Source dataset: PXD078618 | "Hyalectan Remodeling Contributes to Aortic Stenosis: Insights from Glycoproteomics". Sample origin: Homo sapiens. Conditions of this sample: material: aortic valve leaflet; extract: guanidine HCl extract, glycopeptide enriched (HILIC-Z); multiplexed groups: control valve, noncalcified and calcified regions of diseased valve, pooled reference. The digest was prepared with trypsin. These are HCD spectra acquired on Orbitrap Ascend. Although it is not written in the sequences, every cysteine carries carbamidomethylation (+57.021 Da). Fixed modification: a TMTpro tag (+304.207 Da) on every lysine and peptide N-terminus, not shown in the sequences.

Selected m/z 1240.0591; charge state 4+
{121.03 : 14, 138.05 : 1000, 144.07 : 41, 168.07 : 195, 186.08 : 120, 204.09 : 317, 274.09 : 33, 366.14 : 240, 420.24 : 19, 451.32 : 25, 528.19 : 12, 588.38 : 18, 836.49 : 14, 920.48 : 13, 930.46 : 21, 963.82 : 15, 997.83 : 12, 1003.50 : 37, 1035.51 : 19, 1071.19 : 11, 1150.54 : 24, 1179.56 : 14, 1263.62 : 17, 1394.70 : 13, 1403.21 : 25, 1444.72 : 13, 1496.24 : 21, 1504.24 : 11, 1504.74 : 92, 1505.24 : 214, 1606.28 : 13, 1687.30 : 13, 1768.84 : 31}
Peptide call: DQCIVDDITYNVNDTFHK plus an N-glycan near 2150 Da; its composition is open, taking the precursor as the M+2 isotope peak
How sure: probable
Ions assigned: HexNAc fragment oxonium 138.05 | HexNAc fragment oxonium 144.07 | HexNAc-2H2O oxonium 168.07 | HexNAc-H2O oxonium 186.08 | HexNAc oxonium 204.09 | HexHexNAc oxonium 366.14 | b1 420.24 | y1 451.32 | Hex2HexNAc oxonium 528.19 | y2 588.38 | y4 836.49 | b5 920.48 | Y1+++ 1003.50 | b6 1035.51 | Y2+++ 1071.19 | b7 1150.54 | b8 1263.62 | Y0++ 1403.21 | Y1++ 1504.74 | Y1++ isotope 1505.24 | Y2++ 1606.28 | Y3++ 1687.30